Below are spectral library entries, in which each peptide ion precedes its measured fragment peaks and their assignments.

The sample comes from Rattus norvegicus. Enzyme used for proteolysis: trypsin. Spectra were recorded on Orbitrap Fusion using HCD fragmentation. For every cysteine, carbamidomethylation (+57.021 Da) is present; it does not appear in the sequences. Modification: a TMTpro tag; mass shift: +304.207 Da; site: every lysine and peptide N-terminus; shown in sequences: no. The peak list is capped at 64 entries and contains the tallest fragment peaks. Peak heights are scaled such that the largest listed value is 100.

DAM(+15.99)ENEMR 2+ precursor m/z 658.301
• 157.108 — 3 <y1-18>;
• 158.092 — 9 <y1-17>;
• 173.498 — 5;
• 175.119 — 38 <y1>;
• 226.082 — 4;
• 230.170 — 6;
• 233.180 — 3;
• 244.093 — 4;
• 274.187 — 3;
• 289.133 — 7 <y2-17>;
• 305.214 — 3 <whole tag>;
• 306.159 — 39 <y2>;
• 320.225 — 3;
• 321.209 — 3;
• 322.187 — 3;
• 323.225 — 3;
• 338.236 — 4;
• 348.257 — 4;
• 360.170 — 3;
• 392.246 — 10 <a1>;
• 411.246 — 9;
• 420.241 — 18 <b1>;
• 489.213 — 4;
• 491.279 — 10 <b2>;
• 532.218 — 4 <y4-17>;
• 546.274 — 3;
• 549.245 — 17 <y4>;
• 554.772 — 6;
• 574.316 — 5 <b3-64>;
• 583.283 — 31;
• 590.784 — 4;
• 617.801 — 5;
• 626.301 — 100 <precursor-64(2+)>;
• 627.321 — 6;
• 638.314 — 5 <b3>;
• 649.347 — 3;
• 650.789 — 7;
• 678.287 — 7 <y5>;
• 703.358 — 7 <b4-64>;
• 782.381 — 3;
• 804.329 — 3;
• 817.400 — 6 <b5-64>;
• 832.362 — 41 <y7-64>;
• 854.446 — 3;
• 896.360 — 4 <y7>;
• 901.430 — 3;
• 906.933 — 4;
• 908.937 — 4;
• 909.941 — 6;
• 946.443 — 11 <b6-64>;
• 1010.440 — 5 <b6>;
• 1012.518 — 3;
• 1022.432 — 4;
• 1073.434 — 3;
• 1078.453 — 3;
• 1079.454 — 6;
• 1090.460 — 16;
• 1091.460 — 32;
• 1094.469 — 20;
• 1095.473 — 27;
• 1096.478 — 32;
• 1155.459 — 3;
• 1160.474 — 3;
• 1160.573 — 4
Match probability: 99%

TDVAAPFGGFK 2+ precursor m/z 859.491
• 173.150 — 3;
• 173.500 — 15;
• 179.170 — 3;
• 197.129 — 3;
• 217.134 — 3;
• 230.170 — 34;
• 232.177 — 6;
• 233.180 — 12;
• 248.194 — 3;
• 305.215 — 23 <whole tag>;
• 359.172 — 4 <int PFGG>;
• 362.236 — 4;
• 378.267 — 4 <a1>;
• 388.288 — 8;
• 404.283 — 4;
• 406.262 — 19 <b1>;
• 434.257 — 6;
• 451.320 — 45 <y1>;
• 475.320 — 3;
• 478.245 — 6;
• 483.268 — 3;
• 484.262 — 4;
• 503.279 — 3 <b2-18>;
• 506.240 — 4 <int PFGGF>;
• 521.289 — 90 <b2>;
• 548.373 — 10;
• 561.369 — 5;
• 592.363 — 12 <a3>;
• 598.389 — 15 <y2>;
• 620.358 — 52 <b3>;
• 652.345 — 5;
• 655.410 — 16 <y3>;
• 663.400 — 9 <a4>;
• 690.394 — 3;
• 691.395 — 90 <b4>;
• 712.432 — 35 <y4>;
• 727.390 — 7;
• 734.437 — 9 <a5>;
• 750.378 — 3;
• 762.432 — 67 <b5>;
• 795.418 — 6;
• 796.416 — 8;
• 798.427 — 4;
• 800.430 — 7;
• 801.436 — 10;
• 830.459 — 3;
• 872.474 — 3;
• 885.548 — 4;
• 938.543 — 3;
• 956.553 — 100 <y6>;
• 978.559 — 3 <a7>;
• 1006.553 — 6 <b7>;
• 1027.590 — 23 <y7>;
• 1063.575 — 3 <b8>;
• 1098.627 — 11 <y8>;
• 1120.595 — 3 <b9>;
• 1197.696 — 7 <y9>;
• 1267.664 — 3 <b10>;
• 1488.817 — 3;
• 1556.843 — 5;
• 1557.841 — 11;
• 1560.852 — 6;
• 1561.857 — 9;
• 1562.858 — 13
Match probability: 99%